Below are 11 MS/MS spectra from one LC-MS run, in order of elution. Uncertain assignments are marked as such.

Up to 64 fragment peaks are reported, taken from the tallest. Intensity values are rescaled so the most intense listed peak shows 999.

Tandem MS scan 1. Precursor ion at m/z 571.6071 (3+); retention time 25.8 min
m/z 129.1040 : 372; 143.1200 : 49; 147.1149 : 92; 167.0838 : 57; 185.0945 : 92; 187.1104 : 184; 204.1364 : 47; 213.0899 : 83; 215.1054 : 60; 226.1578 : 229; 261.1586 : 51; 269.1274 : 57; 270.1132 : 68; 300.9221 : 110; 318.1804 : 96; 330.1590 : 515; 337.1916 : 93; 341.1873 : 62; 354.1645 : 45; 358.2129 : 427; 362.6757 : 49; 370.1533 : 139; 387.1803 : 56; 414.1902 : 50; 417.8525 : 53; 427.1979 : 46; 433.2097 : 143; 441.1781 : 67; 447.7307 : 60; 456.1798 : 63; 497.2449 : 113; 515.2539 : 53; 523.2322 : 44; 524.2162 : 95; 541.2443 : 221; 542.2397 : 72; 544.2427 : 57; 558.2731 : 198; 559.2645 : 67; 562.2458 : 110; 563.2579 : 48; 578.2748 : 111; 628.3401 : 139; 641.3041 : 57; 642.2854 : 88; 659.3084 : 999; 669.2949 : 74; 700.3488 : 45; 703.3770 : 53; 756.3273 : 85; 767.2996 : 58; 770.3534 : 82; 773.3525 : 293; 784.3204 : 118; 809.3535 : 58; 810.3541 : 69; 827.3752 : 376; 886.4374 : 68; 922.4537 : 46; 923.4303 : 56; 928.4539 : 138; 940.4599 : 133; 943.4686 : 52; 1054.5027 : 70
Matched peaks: 129.1040 [y_1-H2O+]; 147.1149 [y_1+]; 185.0945 [int. PN(+0.98)-CO]; 187.1104 [y_2-NH3+]; 204.1364 [y_2+]; 213.0899 [int. PN(+0.98)]; 270.1132 [int. PN(+0.98)G]; 318.1804 [y_3+]; 330.1590 [y_6++]; 387.1803 [y_7++]; 414.1902 [b_8++]; 427.1979 [b_4-NH3+]; 433.2097 [y_4+]; 441.1781 [int. NNPN(+0.98)]; 456.1798 [int. NPED]; 497.2449 [int. PN(+0.98)GLN]; 541.2443 [b_5-NH3+]; 544.2427 [y_5-H2O+]; 558.2731 [b_5+]; 578.2748 [y_11++]; 642.2854 [y_6-NH3+]; 659.3084 [y_6+]; 756.3273 [y_7-NH3+]; 770.3534 [b_7+]; 773.3525 [y_7+]; 810.3541 [b_8-NH3+]; 827.3752 [b_8+]; 886.4374 [y_8+]; 922.4537 [b_9-H2O+]; 923.4303 [b_9-NH3+]; 940.4599 [b_9+]; 943.4686 [y_9+]; 1054.5027 [b_10+]
Candidate sequences:
1. KSNNNPN(+0.98)GLNPEDNGK: good
Monoisotopic mass: 1711.7762 Da; Bonds covered: 9 of 15; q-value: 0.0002; Order not fixed by the main ion series: K1-N5, P6-N7, P11-E12

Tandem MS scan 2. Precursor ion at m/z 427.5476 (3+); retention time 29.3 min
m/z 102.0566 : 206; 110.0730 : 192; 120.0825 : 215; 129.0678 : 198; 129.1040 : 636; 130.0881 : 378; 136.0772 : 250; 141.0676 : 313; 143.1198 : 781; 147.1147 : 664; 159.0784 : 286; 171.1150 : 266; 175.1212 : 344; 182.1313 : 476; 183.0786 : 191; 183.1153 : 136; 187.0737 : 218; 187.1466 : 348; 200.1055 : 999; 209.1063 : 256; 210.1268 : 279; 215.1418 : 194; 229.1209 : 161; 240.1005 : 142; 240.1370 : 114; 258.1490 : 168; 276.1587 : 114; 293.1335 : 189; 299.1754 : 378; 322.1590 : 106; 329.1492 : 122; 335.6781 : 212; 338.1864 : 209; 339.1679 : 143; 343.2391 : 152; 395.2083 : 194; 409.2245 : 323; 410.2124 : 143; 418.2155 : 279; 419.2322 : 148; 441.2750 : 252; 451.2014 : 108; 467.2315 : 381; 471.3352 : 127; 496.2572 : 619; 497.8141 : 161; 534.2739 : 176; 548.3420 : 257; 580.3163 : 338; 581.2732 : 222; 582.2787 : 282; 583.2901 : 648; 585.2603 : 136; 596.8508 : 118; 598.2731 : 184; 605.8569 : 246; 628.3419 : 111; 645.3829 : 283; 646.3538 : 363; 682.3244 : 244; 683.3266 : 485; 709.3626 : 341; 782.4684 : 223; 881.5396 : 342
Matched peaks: 102.0566 [immonium E]; 136.0772 [immonium Y]; 175.1212 [y_1+]; 293.1335 [b_5++]; 338.1864 [y_2+]; 409.2245 [y_3+]; 496.2572 [y_4+]; 583.2901 [y_5+]; 585.2603 [b_5+]
Candidate sequences:
1. PEKN(+0.98)DLSSAYR: good
Monoisotopic mass: 1279.6044 Da; Bonds covered: 6 of 10; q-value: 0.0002; Order not fixed by the main ion series: P1-D5

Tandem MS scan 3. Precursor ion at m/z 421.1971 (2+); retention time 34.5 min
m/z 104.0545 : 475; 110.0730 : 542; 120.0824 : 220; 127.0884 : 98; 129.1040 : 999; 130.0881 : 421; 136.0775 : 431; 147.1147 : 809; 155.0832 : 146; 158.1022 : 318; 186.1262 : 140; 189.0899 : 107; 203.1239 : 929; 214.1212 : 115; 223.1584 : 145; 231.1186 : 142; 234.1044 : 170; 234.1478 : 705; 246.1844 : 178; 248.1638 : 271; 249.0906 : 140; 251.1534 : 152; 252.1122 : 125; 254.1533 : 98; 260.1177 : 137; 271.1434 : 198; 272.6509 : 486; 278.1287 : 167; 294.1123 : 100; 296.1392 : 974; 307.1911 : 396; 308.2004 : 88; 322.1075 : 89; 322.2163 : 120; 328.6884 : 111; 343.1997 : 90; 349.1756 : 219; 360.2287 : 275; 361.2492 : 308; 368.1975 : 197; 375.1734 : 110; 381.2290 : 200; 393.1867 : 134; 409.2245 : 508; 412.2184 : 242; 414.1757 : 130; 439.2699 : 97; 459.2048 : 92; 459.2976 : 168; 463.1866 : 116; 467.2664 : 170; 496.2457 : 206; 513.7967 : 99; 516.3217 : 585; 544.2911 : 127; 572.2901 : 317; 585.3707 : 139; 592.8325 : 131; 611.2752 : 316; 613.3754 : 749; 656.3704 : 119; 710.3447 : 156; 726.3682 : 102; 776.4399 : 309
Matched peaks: 104.0545 [immonium M]; 120.0824 [immonium F]; 129.1040 [y_1-H2O+]; 130.0881 [y_1-NH3+]; 147.1147 [y_1+]; 203.1239 [a_2+]; 231.1186 [b_2+]; 234.1478 [y_2+]; 349.1756 [y_3+]; 496.2457 [y_4+]; 611.2752 [y_5+]; 710.3447 [y_6+]
Candidate sequences:
1. MVDFN(+0.98)SK: firm
Monoisotopic mass: 840.3688 Da; Bonds covered: 6 of 6; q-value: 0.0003; Order not fixed by the main ion series: none

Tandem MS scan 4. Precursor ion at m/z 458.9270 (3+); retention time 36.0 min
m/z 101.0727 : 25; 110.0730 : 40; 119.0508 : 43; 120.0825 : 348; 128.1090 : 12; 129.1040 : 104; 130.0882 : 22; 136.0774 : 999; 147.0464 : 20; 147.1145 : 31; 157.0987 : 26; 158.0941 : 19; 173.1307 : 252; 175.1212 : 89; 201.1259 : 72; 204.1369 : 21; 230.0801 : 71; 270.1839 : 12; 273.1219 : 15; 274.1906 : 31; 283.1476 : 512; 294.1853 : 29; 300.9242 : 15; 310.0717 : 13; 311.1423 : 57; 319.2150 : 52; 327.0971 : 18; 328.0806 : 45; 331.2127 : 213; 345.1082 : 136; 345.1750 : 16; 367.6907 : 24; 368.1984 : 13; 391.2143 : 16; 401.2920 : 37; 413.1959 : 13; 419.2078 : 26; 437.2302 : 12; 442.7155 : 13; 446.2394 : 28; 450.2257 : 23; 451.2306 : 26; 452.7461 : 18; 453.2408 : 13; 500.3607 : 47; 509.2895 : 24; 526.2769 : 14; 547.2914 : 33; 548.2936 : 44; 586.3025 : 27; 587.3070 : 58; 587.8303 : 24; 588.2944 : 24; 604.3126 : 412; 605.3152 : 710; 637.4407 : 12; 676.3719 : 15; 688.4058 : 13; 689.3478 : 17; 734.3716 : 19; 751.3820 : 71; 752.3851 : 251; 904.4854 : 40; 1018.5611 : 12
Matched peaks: no assignments
Candidate sequences: unassigned

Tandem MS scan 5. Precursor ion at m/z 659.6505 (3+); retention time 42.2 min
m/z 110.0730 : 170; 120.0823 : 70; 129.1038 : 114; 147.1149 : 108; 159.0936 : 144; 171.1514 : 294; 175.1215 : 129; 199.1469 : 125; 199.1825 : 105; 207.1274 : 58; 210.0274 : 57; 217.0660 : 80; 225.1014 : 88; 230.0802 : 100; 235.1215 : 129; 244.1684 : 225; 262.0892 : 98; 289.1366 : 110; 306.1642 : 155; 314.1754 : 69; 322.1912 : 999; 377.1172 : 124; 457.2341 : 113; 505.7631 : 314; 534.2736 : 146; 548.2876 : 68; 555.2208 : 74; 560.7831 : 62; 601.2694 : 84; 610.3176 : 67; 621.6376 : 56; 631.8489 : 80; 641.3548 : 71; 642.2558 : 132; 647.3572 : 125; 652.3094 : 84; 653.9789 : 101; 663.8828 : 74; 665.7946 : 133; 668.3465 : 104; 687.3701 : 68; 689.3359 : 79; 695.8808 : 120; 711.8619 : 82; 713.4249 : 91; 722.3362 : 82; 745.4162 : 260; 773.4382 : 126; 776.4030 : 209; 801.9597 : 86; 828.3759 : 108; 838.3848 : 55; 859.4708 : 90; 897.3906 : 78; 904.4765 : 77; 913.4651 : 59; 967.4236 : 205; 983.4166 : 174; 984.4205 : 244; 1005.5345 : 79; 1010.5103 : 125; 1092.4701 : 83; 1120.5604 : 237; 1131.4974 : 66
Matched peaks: 110.0730 [immonium H]; 120.0823 [immonium F]; 175.1215 [y_1+]; 207.1274 [int. PH-CO]; 225.1014 [int. SH]; 230.0802 [b_2+]; 235.1215 [int. PH]; 322.1912 [y_2+]; 457.2341 [y_7++]; 505.7631 [y_8++]; 534.2736 [y_4+]; 555.2208 [b_5+]; 601.2694 [b_11++]; 642.2558 [b_6+]; 647.3572 [y_5+]; 653.9789 [p-NH3+++]; 665.7946 [b_12++]; 668.3465 [y_11++]; 689.3359 [int. PVEPHE]; 711.8619 [y_12++]; 722.3362 [b_13++]; 776.4030 [y_6+]; 828.3759 [b_15++]; 838.3848 [b_8+]; 913.4651 [y_7+]; 967.4236 [b_9+]; 1010.5103 [y_8+]
Candidate sequences:
1. N(+0.98)NTSHSPVEPHELPDFR: fair
2. NN(+0.98)TSHSPVEPHELPDFR: speculative
The site of the modification is ambiguous.
Taxon: Leuconostoc gelidum

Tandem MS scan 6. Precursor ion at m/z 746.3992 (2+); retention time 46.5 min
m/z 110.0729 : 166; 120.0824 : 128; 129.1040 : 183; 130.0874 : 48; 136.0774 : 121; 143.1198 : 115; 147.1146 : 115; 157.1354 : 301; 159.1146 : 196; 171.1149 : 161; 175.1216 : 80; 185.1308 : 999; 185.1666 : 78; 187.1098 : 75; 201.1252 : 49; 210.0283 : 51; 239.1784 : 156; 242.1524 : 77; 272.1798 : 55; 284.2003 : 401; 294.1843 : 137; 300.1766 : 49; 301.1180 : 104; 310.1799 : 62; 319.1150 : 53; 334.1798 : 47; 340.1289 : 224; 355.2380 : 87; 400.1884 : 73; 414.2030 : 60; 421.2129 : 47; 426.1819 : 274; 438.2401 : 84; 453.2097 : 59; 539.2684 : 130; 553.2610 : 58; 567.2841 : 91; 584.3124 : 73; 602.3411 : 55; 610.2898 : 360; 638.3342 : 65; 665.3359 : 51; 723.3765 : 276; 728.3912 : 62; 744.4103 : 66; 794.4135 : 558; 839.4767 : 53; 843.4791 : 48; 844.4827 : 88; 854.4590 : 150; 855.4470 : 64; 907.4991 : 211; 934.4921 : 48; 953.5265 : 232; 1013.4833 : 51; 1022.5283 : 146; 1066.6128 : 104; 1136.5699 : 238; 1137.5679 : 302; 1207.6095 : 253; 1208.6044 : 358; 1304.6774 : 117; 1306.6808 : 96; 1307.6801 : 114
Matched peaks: 129.1040 [y_1-H2O+]; 130.0874 [y_1-NH3+]; 136.0774 [immonium Y]; 143.1198 [int. AV-CO]; 147.1146 [y_1+]; 157.1354 [a_2+]; 171.1149 [int. AV]; 185.1308 [b_2+]; 242.1524 [int. AVA]; 284.2003 [b_3+]; 301.1180 [int. AND]; 310.1799 [y_2+]; 355.2380 [b_4+]; 400.1884 [int. VAND]; 414.2030 [int. ANDI]; 421.2129 [y_3-NH3+]; 438.2401 [y_3+]; 567.2841 [b_6-NH3+]; 584.3124 [b_6+]; 610.2898 [y_5+]; 723.3765 [y_6+]; 794.4135 [y_7+]; 907.4991 [y_8+]; 1022.5283 [y_9+]; 1136.5699 [y_10+]; 1137.5679 [y_10+ isotope]; 1207.6095 [y_11+]; 1208.6044 [y_11+ isotope]; 1306.6808 [y_12+]; 1307.6801 [y_12+ isotope]
Candidate sequences:
1. IAVANDIALGDQYK picked at isotope +1: fair
2. IAVAN(+0.98)DIALGDQYK: speculative
Deamidation and a 13C precursor both add about 1 Da.
Taxon: Leuconostoc gelidum

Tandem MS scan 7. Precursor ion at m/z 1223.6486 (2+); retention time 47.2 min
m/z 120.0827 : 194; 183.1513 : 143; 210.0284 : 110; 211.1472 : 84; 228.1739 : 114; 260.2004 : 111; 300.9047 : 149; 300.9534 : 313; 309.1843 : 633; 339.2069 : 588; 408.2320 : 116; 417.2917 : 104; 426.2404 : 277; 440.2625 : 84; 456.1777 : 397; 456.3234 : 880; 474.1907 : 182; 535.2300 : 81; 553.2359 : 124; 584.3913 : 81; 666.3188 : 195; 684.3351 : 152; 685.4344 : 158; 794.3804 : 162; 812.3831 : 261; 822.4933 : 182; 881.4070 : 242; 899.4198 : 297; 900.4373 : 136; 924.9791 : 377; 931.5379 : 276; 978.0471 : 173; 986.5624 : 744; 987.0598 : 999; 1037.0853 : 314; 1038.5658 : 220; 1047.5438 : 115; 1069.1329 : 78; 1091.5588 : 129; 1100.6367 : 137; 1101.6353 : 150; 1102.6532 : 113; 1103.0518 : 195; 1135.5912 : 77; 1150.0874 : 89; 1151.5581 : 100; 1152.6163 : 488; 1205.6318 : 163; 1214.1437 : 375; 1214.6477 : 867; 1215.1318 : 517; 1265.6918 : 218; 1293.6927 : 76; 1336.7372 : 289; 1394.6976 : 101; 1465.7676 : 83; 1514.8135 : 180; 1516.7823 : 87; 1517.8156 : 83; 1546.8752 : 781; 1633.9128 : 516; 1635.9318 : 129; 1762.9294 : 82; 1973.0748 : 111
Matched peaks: 183.1513 [int. PL-CO]; 211.1472 [int. PL]; 260.2004 [y_2+]; 339.2069 [int. PLQ]; 426.2404 [int. PLQS]; 456.1777 [b_5-H2O+]; 456.3234 [y_4+]; 474.1907 [b_5+]; 553.2359 [b_6-H2O+]; 584.3913 [y_5+]; 666.3188 [b_7-H2O+]; 684.3351 [b_7+]; 685.4344 [y_6+]; 794.3804 [b_8-H2O+]; 812.3831 [b_8+]; 822.4933 [y_7+]; 881.4070 [b_9-H2O+]; 899.4198 [b_9+]; 978.0471 [y_18-NH3++]; 986.5624 [y_18++]; 987.0598 [y_18++ isotope]; 1037.0853 [y_19++]; 1038.5658 [y_9+]; 1091.5588 [b_11-H2O+]; 1135.5912 [y_10-NH3+]; 1150.0874 [b_22++]; 1152.6163 [y_10+]; 1214.1437 [p-H2O++]; 1214.6477 [p-NH3++]; 1265.6918 [y_11+]; 1293.6927 [b_13+]; 1336.7372 [y_12+]; 1546.8752 [y_14+]; 1633.9128 [y_15+]
Candidate sequences:
1. EAGDTPLQSPIAINSEHTQPVIK picked at isotope +1: firm
Monoisotopic mass: 2444.2547 Da; Bonds covered: 15 of 22; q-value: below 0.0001; Taxon: Leuconostoc gelidum; Order not fixed by the main ion series: E1-D4, P6-L7, P10-I11, S15-E16, P20-V21

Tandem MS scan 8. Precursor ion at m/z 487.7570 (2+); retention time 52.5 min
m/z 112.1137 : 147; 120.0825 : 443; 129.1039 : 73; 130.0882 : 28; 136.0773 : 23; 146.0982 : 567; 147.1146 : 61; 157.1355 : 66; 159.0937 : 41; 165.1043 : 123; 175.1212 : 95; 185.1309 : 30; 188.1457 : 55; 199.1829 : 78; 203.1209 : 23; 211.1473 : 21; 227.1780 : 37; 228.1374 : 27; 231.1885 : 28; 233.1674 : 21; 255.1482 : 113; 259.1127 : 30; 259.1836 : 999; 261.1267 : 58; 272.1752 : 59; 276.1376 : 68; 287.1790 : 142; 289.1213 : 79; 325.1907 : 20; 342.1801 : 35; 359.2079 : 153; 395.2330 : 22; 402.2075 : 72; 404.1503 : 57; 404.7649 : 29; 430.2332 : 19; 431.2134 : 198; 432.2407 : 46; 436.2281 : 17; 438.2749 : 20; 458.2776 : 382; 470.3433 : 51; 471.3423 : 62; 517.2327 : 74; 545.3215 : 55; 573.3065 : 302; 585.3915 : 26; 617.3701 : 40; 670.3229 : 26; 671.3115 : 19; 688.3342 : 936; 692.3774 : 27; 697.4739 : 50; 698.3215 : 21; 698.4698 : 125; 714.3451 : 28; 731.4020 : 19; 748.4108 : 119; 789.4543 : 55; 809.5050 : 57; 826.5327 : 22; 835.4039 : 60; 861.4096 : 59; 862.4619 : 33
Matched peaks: 112.1137 [a_1+]; 120.0825 [immonium F]; 175.1212 [y_1+]; 255.1482 [y_2-NH3+]; 259.1836 [a_2+]; 272.1752 [y_2+]; 287.1790 [b_2+]; 342.1801 [y_3-NH3+]; 359.2079 [y_3+]; 402.2075 [b_3+]; 458.2776 [y_4+]; 517.2327 [b_4+]; 573.3065 [y_5+]; 670.3229 [y_6-H2O+]; 671.3115 [y_6-NH3+]; 688.3342 [y_6+]; 835.4039 [y_7+]
Candidate sequences:
1. (+26.02)-LFDDVSPR: fair

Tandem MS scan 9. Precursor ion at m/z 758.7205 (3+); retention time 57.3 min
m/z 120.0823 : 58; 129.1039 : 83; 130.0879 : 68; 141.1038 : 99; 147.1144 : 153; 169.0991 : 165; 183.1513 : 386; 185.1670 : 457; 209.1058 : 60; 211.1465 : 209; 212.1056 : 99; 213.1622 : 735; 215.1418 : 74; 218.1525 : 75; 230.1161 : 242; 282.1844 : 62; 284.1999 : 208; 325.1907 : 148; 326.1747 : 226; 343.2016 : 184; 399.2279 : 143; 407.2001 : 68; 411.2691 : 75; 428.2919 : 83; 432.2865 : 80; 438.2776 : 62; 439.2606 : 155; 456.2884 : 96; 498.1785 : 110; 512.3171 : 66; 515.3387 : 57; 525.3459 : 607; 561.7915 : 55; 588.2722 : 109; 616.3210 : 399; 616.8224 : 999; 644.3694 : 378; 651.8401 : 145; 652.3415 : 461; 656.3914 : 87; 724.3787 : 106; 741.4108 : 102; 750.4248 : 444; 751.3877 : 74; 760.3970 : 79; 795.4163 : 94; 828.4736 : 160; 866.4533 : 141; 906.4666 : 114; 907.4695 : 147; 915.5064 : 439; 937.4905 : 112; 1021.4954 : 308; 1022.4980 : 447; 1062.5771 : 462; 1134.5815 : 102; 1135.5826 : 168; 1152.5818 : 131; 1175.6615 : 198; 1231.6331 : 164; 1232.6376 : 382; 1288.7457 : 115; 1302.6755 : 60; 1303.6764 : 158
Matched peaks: 120.0823 [immonium F]; 129.1039 [y_1-H2O+]; 130.0879 [y_1-NH3+]; 147.1144 [y_1+]; 209.1058 [b_2+]; 407.2001 [y_3+]; 561.7915 [b_12++]; 724.3787 [y_6+]; 751.3877 [b_8+]; 795.4163 [y_7+]; 866.4533 [y_8+]; 937.4905 [y_9+]; 1134.5815 [y_11-H2O+]; 1152.5818 [y_11+]
Candidate sequences:
1. AHASN(+0.98)VGIASNVSQAAAGFLMEK: fair
2. AHASNVGIASN(+0.98)VSQAAAGFLMEK: speculative
The site of the modification is ambiguous.

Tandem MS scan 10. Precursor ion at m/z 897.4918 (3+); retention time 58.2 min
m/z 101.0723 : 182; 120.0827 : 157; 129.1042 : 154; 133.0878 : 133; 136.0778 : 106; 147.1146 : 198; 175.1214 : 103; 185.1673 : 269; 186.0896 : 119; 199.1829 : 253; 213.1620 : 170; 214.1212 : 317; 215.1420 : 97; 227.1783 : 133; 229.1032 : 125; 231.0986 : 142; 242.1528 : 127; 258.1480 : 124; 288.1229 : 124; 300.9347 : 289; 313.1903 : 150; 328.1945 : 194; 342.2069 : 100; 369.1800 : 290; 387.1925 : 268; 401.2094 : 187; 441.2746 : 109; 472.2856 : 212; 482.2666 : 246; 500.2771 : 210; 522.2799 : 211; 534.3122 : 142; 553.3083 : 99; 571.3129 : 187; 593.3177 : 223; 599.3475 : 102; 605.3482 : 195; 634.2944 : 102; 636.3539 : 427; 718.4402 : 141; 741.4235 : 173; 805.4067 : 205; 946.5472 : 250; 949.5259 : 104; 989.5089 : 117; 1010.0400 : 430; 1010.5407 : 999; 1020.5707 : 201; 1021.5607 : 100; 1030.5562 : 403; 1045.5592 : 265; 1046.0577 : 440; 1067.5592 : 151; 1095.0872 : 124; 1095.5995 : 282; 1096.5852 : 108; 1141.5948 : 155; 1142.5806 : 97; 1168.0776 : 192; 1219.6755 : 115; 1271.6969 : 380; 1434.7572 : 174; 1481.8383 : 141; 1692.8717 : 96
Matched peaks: 101.0723 [immonium Q]; 120.0827 [immonium F]; 129.1042 [a_2+]; 136.0778 [immonium Y]; 147.1146 [y_1+]; 258.1480 [b_3+]; 288.1229 [int. GTE]; 342.2069 [int. EIV]; 369.1800 [b_4-H2O+]; 387.1925 [b_4+]; 401.2094 [int. GTEI]; 472.2856 [a_5+]; 482.2666 [b_5-H2O+]; 500.2771 [b_5+]; 522.2799 [y_4+]; 593.3177 [y_5+]; 599.3475 [b_6+]; 636.3539 [y_11++]; 805.4067 [y_7+]; 1010.0400 [y_18++]; 1010.5407 [y_18++ isotope]; 1030.5562 [y_9+]; 1045.5592 [y_19++]; 1046.0577 [y_19++ isotope]; 1095.0872 [y_20++]; 1141.5948 [y_10-NH3+]; 1271.6969 [y_11+]; 1434.7572 [y_12+]
Candidate sequences:
1. VGTEIVAPMVGTVYLQPKPDAPMFK picked at isotope +2: firm
Monoisotopic mass: 2687.4067 Da; Bonds covered: 12 of 24; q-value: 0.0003; Taxon: Leuconostoc gasicomitatum; Order not fixed by the main ion series: V1-T3, P8-V13, L15-Q16, P17-K18, P19-D20, P22-F24

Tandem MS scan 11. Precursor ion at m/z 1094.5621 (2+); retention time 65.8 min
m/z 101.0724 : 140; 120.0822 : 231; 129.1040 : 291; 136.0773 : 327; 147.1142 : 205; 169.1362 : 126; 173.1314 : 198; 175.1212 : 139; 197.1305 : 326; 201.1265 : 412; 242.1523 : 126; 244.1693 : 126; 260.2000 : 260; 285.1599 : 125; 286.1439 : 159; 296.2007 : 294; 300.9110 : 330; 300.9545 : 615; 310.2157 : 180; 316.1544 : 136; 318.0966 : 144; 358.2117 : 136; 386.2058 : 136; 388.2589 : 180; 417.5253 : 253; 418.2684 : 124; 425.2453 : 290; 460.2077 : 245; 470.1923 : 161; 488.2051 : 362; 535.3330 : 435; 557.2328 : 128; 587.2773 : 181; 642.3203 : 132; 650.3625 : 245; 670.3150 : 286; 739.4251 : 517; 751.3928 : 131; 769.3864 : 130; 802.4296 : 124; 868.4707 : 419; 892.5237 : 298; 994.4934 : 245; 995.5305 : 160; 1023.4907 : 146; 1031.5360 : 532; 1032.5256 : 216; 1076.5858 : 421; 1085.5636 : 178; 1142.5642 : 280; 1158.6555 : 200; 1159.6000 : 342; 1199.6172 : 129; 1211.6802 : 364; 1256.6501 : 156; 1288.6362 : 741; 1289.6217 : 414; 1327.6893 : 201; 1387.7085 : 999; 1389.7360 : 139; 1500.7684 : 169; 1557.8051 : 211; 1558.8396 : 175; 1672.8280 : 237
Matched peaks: 101.0724 [immonium Q]; 120.0822 [immonium F]; 129.1040 [y_1-H2O+]; 136.0773 [immonium Y]; 147.1142 [y_1+]; 173.1314 [a_2+]; 201.1265 [b_2+]; 242.1523 [int. QL]; 260.2000 [y_2+]; 286.1439 [int. DGI]; 296.2007 [b_3-H2O+]; 316.1544 [int. SIN(+0.98)]; 318.0966 [int. N(+0.98)SD]; 388.2589 [y_3+]; 535.3330 [y_4+]; 670.3150 [b_7-H2O+]; 739.4251 [y_6+]; 868.4707 [y_7+]; 994.4934 [y_17++]; 1031.5360 [y_8+]; 1085.5636 [p-H2O++]; 1142.5642 [y_9-NH3+]; 1159.6000 [y_9+]; 1288.6362 [y_10+]; 1387.7085 [y_11+]; 1500.7684 [y_12+]; 1557.8051 [y_13+]; 1672.8280 [y_14+]
Candidate sequences:
1. LSIN(+0.98)SDGIVEQYEGFFQLK: fair
2. LSINSDGIVEQYEGFFQLK picked at isotope +1: speculative
Deamidation and a 13C precursor both add about 1 Da.

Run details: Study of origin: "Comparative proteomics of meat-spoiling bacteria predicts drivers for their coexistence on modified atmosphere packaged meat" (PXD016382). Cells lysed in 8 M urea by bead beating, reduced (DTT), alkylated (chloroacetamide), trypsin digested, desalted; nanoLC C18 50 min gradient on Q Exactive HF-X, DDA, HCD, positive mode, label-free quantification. Experimental condition: material: bacterial cells; medium: meat simulation medium; time: exponential growth phase. The enzyme used for digestion was trypsin. Instrument: Q Exactive HF-X (fragmentation by HCD).